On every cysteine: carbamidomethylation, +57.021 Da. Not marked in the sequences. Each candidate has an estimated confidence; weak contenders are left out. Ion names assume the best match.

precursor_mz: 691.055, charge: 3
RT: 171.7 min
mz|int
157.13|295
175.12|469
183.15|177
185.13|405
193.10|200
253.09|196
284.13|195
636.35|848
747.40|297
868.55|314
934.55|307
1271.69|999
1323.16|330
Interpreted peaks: 175.12 [y1 +R] | 747.40 [y6] | 1271.69 [y11] | 636.35 [y11^2+] | 185.13 [b2 +AL] | 157.13 [a2]
Proposed peptide: ALLNFAGLPADIKESVEKR
Confidence: 0.60
Also possible: none close
Measured neutral mass: 2070.143 Da

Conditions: The biological material was derived from Pseudomonas aeruginosa PAO1. Sample details: material: cells; medium: M9 minimal medium; time: 16 h (mid-log phase). Proteins were cut into peptides with trypsin. Recorded on Q Exactive.